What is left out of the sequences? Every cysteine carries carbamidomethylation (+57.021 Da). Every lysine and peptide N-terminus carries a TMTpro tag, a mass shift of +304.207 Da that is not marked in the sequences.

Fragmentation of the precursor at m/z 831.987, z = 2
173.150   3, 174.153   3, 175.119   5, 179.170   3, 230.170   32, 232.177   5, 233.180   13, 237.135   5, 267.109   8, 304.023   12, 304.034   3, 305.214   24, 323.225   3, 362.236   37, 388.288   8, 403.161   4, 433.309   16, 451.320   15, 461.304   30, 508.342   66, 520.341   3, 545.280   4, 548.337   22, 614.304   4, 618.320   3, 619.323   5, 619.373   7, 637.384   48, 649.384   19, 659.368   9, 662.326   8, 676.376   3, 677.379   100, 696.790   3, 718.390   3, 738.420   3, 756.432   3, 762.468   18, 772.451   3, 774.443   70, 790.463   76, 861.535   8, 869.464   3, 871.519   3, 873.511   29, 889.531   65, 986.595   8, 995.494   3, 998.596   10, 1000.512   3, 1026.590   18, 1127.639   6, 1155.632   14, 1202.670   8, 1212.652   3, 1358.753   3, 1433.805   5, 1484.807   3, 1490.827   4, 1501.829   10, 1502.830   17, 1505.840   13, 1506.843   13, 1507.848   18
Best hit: GVSEIVHEGK - high, 99%
Modified residues: only the fixed ones | Formula: C61[13C]14H125N15[15N]4O22 | Monoisotopic mass: 1661.9598 Da | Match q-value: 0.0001 | Protein match: Fatty acid-binding protein, liver (Fabp1, P02692) | Protein positions: 37-46 | Organism: Rattus norvegicus | Neutral mass: 1661.959 Da
Ions assigned: 237.135: internal-VH, 267.109: internal-HE, 305.214: intact tag, 362.236: b1, 433.309: a2, 451.320: y1, 461.304: b2, 508.342: y2, 520.341: a3, 548.337: b3, 619.373: y3-H2O, 637.384: y3, 649.384: a4, 659.368: b4-H2O, 677.379: b4, 756.432: y4-H2O, 762.468: a5, 772.451: b5-H2O, 774.443: y4, 790.463: b5, 861.535: a6, 871.519: b6-H2O, 873.511: y5, 889.531: b6, 986.595: y6, 998.596: a7, 1026.590: b7, 1127.639: a8, 1155.632: b8, 1202.670: y8, 1212.652: b9

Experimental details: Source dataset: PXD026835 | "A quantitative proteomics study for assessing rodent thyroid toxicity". The sample material stems from Rattus norvegicus. Recorded for this sample: strain: Wistar (RjHan:WI), male; material: liver; fraction: 2. Protease: trypsin. Recorded with HCD fragmentation (instrument: Q Exactive HF).